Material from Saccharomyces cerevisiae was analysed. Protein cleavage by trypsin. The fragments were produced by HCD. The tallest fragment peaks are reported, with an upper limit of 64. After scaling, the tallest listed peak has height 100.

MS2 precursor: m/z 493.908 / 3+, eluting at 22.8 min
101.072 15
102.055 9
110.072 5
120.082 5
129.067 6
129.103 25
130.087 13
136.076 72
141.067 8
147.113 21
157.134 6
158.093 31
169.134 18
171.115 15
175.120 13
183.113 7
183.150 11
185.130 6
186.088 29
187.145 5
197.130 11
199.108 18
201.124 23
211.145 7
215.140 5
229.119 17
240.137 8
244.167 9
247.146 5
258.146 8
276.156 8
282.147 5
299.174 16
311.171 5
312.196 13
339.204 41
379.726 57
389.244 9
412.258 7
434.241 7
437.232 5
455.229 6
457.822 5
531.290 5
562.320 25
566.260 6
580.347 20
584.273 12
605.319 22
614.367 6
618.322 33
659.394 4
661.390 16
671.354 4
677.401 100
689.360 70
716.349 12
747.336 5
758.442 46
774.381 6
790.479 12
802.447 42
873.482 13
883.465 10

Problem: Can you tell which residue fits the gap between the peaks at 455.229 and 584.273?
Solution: Peak-to-peak difference 129.044; matches glutamate (E), residue mass 129.043.

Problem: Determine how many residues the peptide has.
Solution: The peptide has 11 residues.

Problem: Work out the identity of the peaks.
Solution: 147.11 (y1) | 276.16 (y2) | 389.24 (y3) | 605.32 (y5) | 455.23 (b3) | 584.27 (b4) | 747.34 (b5) | 129.10 (y1-H2O) | 130.09 (y1-NH3) | 258.15 (y2-H2O) | 716.35 (y6-NH3) | 566.26 (b4-H2O) | 101.07 (Q immonium) | 102.06 (E immonium) | 136.08 (Y immonium)

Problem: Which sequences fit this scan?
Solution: KYYEYQSELEK (99%)
Another precursor seems to contribute: NALASQLDR (2+), giving 175.12 (y1) | 186.09 (b2) | 299.17 (b3) | 531.29 (y4) | 618.32 (y5) | 689.36 (y6) | 802.45 (y7) | 873.48 (y8)